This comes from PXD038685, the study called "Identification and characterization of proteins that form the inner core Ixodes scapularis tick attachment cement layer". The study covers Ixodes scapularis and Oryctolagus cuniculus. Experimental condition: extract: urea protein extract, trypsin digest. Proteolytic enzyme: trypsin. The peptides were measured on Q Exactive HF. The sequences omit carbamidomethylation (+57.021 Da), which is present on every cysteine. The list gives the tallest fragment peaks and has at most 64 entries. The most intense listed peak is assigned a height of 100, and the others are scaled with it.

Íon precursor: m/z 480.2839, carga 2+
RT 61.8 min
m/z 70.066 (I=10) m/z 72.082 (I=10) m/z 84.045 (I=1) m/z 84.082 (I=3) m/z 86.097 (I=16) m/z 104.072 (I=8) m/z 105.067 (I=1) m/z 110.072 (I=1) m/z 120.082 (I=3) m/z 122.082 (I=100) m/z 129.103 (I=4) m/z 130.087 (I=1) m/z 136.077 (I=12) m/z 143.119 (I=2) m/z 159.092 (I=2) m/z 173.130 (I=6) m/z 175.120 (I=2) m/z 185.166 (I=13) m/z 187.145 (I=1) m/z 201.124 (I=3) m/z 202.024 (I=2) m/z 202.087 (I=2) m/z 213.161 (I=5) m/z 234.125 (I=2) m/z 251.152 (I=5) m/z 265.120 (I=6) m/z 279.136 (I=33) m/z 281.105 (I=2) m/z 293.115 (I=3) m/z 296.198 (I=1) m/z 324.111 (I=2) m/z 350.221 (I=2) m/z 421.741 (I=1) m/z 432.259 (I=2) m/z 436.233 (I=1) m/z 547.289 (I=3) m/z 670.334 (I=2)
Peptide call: LVTVDERK
Assignment confidence: 90%
PTMs: none; Molecular formula: C41H74N12O14; Precursor mass error: +8.9 ppm; Bond coverage: 3 of 7; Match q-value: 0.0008; Observed mass: 958.553 Da; Order not shown by the fragments: L1-V2, T3-V4, E6-K8
Fragment ions:
432.26 y3+
547.29 y4+
213.16 b2+
129.10 y1-H2O+
130.09 y1-NH3+
296.20 b3-H2O+
185.17 a2+
72.08 Imm-V
84.05 Imm-E-H2O
84.08 Imm-K-NH3
86.10 Imm-L/I